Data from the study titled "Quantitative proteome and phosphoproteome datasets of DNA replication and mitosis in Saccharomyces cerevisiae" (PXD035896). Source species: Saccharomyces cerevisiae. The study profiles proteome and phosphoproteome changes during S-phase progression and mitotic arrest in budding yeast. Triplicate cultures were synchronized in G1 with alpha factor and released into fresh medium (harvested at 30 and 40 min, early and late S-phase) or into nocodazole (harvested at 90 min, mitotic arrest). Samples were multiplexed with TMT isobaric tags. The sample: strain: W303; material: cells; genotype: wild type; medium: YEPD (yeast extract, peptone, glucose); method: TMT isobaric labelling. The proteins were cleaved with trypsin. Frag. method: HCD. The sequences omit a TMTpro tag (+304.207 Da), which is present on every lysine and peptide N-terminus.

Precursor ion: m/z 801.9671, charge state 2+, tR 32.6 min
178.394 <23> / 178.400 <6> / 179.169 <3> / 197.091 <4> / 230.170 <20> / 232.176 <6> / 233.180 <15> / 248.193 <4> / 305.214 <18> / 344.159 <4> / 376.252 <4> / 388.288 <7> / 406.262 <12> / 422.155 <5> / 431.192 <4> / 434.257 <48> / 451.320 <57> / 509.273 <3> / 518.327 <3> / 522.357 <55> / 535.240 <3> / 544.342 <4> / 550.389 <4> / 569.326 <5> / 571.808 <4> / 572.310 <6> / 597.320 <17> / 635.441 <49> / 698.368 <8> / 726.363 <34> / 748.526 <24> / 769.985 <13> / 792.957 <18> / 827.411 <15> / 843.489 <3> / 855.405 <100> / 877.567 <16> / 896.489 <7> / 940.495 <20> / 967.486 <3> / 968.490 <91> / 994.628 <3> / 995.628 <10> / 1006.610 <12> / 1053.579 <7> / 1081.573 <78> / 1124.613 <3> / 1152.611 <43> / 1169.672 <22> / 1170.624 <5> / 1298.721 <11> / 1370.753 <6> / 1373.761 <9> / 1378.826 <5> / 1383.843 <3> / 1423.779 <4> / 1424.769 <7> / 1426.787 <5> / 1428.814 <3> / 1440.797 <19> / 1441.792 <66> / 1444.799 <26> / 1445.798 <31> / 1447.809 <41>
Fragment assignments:
451.320: y1
522.357: y2
635.441: y3
748.526: y4
877.567: y5
1006.610: y6
1169.672: y7
434.257: b1
597.320: b2
726.363: b3
855.405: b4
968.490: b5
1081.573: b6
1152.611: b7
406.262: a1
569.326: a2
698.368: a3
827.411: a4
940.495: a5
1053.579: a6
1124.613: a7
792.957: precursor-H2O^2+
422.155: internal YEE
535.240: internal YEEI
305.214: tag ion
Possible identities:
#1 EYEEILAK | firm, 99%
PTMs: only the fixed ones | Chemical formula: C61[13C]14H121N11[15N]4O22 | Calculated monoisotopic mass: 1601.9162 Da | Precursor error: +2.2 ppm | Cleavages seen: 7 of 7 | From protein: Glycine--tRNA ligase 1, mitochondrial (GRS1, P38088) | Precursor neutral mass: 1601.920 Da | Stretches of unproven order: none